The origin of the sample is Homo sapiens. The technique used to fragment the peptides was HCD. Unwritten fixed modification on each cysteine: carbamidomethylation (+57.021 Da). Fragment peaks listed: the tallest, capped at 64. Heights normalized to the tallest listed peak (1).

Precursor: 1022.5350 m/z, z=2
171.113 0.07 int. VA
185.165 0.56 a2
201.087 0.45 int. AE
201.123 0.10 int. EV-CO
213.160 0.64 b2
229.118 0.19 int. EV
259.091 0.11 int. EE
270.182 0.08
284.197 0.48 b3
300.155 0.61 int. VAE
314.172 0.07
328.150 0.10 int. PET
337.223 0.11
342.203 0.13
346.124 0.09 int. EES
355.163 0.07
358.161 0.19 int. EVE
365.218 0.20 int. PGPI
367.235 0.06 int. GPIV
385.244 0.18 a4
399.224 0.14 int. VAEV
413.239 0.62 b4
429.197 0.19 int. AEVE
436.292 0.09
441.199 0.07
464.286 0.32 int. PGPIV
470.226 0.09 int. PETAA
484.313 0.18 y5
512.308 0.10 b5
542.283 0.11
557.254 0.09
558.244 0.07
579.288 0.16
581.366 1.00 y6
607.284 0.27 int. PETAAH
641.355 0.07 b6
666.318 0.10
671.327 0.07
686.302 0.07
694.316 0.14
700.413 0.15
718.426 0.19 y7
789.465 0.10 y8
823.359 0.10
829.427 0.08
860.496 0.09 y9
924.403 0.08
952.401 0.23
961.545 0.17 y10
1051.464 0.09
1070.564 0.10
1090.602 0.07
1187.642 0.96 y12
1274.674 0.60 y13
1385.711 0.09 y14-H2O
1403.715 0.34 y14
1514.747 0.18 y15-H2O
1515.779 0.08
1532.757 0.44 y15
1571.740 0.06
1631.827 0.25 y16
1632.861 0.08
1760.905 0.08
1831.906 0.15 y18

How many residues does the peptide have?
A total of 20 residues.

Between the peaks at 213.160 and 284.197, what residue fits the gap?
The separation is 71.037, consistent with alanine (A) at residue mass 71.037.

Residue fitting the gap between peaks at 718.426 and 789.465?
The spacing of 71.039 matches alanine (A), whose residue mass is 71.037.

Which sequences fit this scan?
LVAEVEESPETAAHPGPIVV (confidence 99%)

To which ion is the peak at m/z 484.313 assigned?
m/z 484.313 is assigned as y5, that is, the last 5 residues (GPIVV), charge 1+.

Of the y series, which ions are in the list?
y5, y6, y7, y8, y9, y10, y12, y13, y14, y15, y16 and y18.